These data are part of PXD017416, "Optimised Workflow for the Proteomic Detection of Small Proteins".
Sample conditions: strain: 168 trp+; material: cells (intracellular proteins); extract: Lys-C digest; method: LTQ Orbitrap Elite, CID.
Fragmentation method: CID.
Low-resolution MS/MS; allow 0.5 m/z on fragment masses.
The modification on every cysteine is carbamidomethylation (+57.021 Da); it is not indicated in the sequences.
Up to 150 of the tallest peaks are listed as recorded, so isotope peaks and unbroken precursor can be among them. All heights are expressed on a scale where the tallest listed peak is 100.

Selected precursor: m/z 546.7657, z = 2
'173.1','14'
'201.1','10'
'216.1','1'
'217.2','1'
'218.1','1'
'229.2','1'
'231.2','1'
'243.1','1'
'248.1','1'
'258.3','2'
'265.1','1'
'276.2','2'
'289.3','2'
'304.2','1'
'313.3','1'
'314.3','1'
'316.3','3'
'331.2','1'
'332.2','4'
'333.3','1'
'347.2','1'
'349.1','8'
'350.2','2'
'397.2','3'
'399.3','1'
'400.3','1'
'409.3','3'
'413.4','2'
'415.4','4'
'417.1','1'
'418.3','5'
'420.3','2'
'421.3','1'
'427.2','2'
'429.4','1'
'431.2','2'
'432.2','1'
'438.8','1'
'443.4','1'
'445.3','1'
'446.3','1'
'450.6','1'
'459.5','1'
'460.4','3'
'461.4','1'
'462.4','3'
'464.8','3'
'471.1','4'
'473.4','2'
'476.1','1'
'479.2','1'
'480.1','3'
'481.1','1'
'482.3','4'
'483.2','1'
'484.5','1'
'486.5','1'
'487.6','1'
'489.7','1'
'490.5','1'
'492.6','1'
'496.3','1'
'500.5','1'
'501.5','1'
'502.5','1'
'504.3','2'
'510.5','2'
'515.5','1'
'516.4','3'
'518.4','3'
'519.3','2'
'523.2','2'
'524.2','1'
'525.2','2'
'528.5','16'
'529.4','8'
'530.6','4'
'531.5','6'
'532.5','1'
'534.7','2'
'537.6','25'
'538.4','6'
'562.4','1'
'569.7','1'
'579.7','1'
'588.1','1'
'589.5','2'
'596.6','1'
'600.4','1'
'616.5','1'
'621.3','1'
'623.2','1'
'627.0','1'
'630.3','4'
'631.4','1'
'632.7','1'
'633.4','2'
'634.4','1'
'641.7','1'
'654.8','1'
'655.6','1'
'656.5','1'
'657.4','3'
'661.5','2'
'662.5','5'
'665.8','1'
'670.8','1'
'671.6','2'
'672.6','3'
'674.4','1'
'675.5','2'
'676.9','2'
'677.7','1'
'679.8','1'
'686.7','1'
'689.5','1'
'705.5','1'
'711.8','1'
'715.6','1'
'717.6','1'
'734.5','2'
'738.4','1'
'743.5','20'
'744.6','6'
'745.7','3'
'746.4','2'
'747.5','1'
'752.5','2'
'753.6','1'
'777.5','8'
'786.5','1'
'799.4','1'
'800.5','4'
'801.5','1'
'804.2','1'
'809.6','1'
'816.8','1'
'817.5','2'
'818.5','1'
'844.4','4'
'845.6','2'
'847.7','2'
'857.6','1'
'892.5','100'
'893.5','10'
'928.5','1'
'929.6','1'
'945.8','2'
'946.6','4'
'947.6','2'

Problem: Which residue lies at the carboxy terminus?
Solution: Residue: lysine (K).

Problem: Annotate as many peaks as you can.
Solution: y4 (418.3), y5 (531.5), y6 (662.5), y7 (777.5), y8 (892.5), b3 (316.3), b6 (675.5), b9 (946.6), b6-H2O (657.4), a2 (173.1), prec-H2O++ (537.6), y5 iso1 (532.5), y8 iso1 (893.5), b9 iso1 (947.6)

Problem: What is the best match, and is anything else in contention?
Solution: TVDDMIEAAK, 99%

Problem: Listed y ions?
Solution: y4, y5, y6, y7 and y8.